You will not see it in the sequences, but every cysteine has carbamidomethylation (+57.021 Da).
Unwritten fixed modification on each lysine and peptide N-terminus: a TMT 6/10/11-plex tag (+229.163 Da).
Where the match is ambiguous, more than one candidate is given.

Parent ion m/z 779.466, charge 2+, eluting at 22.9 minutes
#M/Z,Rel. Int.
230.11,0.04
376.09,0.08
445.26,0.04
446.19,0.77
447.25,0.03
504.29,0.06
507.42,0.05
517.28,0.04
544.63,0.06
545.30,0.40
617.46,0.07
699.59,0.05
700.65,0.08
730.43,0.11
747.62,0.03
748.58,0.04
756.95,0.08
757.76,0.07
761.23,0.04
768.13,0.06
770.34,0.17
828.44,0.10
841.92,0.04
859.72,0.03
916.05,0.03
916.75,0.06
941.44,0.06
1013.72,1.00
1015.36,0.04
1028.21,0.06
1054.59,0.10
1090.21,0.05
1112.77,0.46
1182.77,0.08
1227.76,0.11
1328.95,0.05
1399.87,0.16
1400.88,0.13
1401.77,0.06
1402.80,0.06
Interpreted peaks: 376.09 y1; 446.19 b2; 447.25 b2+i; 504.29 y2; 507.42 y7(2+); 517.28 a3; 545.30 b3; 617.46 y3; 699.59 b5; 730.43 y4; 770.34 precursor-H2O(2+); 828.44 b6; 859.72 y5; 916.75 y6; 941.44 b7; 1013.72 y7; 1054.59 b8; 1112.77 y8; 1182.77 b9; 1227.76 y9
Best hit: TDVPGELLQK
Probability: 99%
Molecular formula: C64[13C]8H122N14[15N]2O21
Theoretical neutral mass: 1556.9180 Da
Explained intensity: 76%
Taxon: Homo sapiens
Neutral mass: 1556.917 Da
Order not fixed by the main ion series: none

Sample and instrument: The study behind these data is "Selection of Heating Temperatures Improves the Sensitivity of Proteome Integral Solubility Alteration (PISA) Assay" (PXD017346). Sample species: Homo sapiens. Sample details: material: cell line lysate. enzyme=trypsin. The peptide ions were fragmented by CID; the mass spectrometer was Orbitrap Fusion. Expect fragment mass errors of up to 0.5 m/z.